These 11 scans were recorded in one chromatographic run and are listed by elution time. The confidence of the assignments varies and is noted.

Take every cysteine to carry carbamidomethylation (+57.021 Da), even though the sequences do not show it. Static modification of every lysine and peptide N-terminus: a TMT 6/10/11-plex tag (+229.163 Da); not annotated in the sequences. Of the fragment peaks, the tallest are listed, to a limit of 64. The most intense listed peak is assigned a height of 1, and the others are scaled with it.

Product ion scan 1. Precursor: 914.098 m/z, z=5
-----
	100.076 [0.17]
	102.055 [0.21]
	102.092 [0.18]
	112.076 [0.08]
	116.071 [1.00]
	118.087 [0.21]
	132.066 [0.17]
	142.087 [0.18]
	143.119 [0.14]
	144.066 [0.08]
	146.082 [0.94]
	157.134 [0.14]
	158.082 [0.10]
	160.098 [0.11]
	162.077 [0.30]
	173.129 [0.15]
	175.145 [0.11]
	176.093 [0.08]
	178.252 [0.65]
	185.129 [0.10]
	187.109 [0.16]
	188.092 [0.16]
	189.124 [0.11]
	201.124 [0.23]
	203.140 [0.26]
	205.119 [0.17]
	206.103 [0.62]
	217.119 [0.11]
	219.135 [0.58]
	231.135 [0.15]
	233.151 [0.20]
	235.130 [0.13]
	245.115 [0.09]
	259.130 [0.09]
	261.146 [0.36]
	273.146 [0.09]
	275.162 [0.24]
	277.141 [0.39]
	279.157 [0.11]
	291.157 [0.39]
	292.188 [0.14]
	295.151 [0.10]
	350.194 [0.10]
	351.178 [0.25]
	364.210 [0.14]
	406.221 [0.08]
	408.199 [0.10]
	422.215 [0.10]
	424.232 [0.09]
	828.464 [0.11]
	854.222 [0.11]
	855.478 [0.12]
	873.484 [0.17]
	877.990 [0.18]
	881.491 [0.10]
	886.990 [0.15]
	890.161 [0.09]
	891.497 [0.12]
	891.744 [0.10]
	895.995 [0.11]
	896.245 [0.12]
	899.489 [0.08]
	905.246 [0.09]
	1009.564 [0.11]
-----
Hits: not identified
Measured neutral mass: 4565.454 Da

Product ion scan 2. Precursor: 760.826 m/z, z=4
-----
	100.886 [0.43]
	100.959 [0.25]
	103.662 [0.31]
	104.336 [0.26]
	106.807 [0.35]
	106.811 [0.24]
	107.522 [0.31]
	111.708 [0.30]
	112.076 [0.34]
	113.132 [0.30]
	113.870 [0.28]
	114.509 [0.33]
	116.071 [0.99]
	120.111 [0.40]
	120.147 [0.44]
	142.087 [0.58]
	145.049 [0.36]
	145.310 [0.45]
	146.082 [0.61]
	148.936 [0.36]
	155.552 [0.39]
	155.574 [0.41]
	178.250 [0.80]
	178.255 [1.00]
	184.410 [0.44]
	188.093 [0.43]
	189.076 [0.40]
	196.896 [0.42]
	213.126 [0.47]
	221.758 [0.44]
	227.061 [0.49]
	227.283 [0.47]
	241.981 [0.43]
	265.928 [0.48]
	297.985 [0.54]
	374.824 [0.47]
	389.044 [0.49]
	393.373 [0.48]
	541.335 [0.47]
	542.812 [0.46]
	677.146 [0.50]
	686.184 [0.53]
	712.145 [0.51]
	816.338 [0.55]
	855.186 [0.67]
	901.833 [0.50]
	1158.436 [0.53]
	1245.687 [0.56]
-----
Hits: no reliable match
Measured neutral mass: 3039.275 Da

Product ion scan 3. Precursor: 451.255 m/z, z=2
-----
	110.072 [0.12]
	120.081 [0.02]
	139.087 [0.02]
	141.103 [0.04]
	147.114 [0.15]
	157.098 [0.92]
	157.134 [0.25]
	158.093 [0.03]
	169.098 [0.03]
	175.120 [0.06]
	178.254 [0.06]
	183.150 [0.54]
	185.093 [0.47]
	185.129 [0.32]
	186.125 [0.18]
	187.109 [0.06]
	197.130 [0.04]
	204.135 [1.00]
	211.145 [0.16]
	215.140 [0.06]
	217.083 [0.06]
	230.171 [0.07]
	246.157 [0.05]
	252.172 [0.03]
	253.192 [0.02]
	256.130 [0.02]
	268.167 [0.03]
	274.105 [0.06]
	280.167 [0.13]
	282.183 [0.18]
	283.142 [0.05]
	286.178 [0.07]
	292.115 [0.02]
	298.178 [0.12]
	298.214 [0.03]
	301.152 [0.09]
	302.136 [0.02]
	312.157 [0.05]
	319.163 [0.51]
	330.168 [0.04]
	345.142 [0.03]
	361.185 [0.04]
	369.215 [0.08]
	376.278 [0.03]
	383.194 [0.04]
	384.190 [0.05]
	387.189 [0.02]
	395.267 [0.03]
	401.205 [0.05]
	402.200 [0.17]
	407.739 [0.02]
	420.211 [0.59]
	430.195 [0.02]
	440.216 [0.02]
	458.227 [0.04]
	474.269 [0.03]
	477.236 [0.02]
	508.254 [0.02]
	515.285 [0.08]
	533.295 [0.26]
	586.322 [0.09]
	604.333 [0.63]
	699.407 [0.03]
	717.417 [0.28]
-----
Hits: no confident match
Measured neutral mass: 900.495 Da

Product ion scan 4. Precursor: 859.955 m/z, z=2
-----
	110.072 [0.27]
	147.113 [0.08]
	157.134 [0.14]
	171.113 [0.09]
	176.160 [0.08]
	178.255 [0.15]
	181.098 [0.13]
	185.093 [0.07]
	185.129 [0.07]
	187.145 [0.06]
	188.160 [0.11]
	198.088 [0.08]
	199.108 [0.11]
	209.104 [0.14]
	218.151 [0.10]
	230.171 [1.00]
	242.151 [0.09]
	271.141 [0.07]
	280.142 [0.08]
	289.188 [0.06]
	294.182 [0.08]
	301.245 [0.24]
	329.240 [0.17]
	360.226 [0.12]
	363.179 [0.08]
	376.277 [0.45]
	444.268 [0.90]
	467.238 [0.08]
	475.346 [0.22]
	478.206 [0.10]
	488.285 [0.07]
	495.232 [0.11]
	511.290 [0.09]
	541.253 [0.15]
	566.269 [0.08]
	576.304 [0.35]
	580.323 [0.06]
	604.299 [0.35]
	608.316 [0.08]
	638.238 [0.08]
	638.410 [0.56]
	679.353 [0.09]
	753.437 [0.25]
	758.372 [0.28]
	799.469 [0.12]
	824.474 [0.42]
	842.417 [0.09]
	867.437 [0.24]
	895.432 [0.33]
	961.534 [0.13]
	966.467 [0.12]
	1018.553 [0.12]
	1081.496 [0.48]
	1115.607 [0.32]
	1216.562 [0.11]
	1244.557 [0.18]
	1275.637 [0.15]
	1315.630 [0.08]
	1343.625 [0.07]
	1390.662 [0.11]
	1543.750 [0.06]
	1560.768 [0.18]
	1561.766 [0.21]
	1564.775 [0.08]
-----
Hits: not identified
Measured neutral mass: 1717.895 Da

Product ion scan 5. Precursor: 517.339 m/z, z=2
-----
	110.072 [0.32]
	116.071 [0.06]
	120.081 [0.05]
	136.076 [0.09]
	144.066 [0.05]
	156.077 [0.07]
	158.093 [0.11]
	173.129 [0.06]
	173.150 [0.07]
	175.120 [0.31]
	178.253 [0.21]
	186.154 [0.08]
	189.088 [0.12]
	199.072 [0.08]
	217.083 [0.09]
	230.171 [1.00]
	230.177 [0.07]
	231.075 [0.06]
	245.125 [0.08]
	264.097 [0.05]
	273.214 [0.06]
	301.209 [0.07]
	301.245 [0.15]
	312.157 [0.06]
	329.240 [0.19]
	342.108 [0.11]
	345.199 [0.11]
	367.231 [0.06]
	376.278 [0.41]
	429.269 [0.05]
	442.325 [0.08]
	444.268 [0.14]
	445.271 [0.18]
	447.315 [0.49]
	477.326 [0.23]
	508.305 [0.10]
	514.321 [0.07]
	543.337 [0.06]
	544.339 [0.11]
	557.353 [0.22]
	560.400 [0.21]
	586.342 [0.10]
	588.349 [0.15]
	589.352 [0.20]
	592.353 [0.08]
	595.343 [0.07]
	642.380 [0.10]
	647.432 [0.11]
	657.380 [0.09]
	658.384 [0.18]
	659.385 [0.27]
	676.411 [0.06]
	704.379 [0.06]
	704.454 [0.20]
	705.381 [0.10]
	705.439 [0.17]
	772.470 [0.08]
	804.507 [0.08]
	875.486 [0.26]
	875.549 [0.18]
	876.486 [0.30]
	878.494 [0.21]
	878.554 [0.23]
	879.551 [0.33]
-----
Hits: unknown
Measured neutral mass: 1032.663 Da

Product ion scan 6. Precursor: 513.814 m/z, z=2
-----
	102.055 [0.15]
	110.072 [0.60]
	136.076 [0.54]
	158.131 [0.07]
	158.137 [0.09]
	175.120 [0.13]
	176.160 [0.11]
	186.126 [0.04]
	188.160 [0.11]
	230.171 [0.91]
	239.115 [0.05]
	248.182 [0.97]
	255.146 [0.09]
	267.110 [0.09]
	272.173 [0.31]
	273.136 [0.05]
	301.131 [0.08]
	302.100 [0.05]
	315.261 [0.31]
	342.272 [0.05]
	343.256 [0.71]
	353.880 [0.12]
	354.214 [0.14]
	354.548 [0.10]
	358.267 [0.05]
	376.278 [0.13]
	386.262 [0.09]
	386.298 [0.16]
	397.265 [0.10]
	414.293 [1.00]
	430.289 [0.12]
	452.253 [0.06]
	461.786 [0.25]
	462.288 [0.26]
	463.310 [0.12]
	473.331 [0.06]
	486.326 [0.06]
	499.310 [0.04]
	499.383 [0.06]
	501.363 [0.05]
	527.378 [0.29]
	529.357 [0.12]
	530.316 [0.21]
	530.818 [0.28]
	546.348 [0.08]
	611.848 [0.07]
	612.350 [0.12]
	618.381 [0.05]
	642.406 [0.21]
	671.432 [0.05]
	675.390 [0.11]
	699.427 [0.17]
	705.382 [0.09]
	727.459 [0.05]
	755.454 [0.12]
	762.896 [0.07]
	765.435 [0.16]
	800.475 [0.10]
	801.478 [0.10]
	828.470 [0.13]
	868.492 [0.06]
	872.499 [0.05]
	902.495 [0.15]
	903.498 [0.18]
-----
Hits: no peptide assigned
Measured neutral mass: 1025.613 Da

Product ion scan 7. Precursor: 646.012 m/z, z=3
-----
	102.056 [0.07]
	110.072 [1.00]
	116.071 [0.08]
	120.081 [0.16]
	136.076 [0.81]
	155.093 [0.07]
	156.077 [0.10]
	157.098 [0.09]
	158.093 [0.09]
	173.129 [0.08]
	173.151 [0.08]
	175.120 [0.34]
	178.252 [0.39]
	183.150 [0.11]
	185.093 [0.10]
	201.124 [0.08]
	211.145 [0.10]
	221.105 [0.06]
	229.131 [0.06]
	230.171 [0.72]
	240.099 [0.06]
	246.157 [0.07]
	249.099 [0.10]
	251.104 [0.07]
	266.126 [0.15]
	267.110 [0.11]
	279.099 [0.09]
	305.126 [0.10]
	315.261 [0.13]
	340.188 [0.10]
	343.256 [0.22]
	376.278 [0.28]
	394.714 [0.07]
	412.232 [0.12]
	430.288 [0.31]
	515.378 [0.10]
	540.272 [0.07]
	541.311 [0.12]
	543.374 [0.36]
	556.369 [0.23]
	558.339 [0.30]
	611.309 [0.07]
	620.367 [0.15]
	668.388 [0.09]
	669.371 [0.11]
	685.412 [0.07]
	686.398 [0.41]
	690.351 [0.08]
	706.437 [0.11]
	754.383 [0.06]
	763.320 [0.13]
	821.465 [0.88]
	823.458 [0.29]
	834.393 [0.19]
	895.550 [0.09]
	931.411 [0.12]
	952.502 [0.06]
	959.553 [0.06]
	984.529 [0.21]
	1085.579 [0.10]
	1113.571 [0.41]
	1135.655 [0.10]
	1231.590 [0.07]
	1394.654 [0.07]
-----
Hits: unidentified
Measured neutral mass: 1935.014 Da

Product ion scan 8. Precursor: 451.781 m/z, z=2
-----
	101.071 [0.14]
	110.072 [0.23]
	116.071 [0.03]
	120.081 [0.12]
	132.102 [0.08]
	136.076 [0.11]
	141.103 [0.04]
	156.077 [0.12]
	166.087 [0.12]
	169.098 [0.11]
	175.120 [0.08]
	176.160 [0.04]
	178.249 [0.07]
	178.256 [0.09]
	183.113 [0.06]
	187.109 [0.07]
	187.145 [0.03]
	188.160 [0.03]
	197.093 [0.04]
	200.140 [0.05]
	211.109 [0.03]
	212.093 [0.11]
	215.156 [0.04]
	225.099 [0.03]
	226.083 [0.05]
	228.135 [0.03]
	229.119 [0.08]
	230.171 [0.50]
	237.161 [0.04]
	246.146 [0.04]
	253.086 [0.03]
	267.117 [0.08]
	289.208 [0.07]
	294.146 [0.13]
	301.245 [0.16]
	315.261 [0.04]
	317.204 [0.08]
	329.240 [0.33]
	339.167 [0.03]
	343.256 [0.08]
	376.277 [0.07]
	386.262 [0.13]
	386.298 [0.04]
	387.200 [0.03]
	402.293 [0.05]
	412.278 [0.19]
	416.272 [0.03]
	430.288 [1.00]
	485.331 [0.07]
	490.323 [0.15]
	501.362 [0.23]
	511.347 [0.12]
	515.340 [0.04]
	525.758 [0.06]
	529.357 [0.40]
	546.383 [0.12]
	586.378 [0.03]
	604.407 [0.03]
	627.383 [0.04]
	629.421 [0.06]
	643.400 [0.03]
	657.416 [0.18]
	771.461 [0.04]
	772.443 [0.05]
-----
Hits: {"ATLAGQL": "long shot, 25%", "ATIAGQL": "long shot, 10%"}
These differ only by I and L, which have the same mass.
Measured neutral mass: 901.547 Da
Identified fragments under the best match:
230.171 → whole tag
101.071 → imm(Q)
132.102 → y1
771.461 → b6
515.340 → b3
586.378 → b4
643.400 → b5

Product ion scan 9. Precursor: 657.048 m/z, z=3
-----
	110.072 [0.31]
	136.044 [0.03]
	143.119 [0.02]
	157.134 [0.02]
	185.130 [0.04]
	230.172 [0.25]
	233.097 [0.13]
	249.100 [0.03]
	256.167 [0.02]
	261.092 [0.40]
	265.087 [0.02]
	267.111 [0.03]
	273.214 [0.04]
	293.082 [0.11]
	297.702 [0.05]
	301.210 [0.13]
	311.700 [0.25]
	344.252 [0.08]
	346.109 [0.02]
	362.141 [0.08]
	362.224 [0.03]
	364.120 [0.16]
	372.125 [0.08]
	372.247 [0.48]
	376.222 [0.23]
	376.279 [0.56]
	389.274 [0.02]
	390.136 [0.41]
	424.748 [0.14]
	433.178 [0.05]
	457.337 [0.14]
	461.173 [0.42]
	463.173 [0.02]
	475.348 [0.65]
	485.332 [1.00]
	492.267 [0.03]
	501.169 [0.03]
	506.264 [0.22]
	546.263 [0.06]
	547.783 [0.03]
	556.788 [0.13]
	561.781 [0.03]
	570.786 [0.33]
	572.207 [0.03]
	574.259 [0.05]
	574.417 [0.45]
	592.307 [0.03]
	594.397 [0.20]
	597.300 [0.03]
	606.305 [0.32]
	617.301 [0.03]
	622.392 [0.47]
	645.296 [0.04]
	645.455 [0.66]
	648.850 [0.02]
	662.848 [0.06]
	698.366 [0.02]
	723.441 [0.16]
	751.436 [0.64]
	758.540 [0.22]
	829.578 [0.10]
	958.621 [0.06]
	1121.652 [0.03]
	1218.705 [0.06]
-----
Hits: no peptide assigned
Measured neutral mass: 1968.122 Da

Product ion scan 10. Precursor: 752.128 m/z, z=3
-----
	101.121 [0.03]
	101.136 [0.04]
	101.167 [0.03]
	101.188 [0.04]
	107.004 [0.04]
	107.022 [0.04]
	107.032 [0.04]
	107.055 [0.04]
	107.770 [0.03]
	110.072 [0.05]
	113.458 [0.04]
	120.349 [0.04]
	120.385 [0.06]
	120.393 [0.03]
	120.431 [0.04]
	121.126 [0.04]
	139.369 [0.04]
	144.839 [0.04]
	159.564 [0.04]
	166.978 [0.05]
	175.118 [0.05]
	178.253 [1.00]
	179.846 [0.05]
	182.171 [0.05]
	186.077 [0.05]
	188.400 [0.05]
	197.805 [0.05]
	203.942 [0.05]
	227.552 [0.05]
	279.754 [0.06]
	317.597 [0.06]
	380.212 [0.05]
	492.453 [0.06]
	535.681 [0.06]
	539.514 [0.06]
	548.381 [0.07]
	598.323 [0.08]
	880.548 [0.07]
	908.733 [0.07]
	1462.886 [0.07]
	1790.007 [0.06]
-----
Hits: no peptide assigned
Measured neutral mass: 2253.362 Da

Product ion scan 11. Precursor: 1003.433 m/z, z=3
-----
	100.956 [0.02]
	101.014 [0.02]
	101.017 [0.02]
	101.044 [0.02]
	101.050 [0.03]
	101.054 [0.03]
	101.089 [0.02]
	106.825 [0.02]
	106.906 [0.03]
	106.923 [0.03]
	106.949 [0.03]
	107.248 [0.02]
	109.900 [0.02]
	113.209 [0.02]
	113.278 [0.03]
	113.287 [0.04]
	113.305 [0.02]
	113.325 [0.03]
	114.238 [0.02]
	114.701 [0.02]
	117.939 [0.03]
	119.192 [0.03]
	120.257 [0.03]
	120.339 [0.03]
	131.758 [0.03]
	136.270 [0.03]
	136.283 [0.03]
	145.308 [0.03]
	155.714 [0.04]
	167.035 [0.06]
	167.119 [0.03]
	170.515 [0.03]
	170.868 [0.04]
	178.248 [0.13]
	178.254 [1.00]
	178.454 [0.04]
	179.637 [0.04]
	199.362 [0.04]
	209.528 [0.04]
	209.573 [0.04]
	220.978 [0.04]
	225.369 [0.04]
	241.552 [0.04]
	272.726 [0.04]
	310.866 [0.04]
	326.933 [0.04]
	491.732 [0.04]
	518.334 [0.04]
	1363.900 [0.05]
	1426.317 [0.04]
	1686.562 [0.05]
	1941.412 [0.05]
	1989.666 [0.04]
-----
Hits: no peptide assigned
Measured neutral mass: 3007.277 Da

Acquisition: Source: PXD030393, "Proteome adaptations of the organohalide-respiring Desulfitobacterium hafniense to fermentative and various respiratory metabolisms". Organism(s): Desulfitobacterium hafniense DCB-2. Cell pellets sonicated, SDS-solubilised, FASP digestion with Lys-C/trypsin, TMT10plex labelling, pooled, OFF-Gel fractionation into 12 fractions; nano RP C18 LC on Orbitrap Fusion Lumos, top-speed DDA with HCD. Sample conditions: strain: DCB-2; material: cells; extract: OFF-Gel peptide fraction; fraction: 05. Enzyme used for proteolysis: trypsin. Instrument: Orbitrap Fusion Lumos; fragmentation: HCD.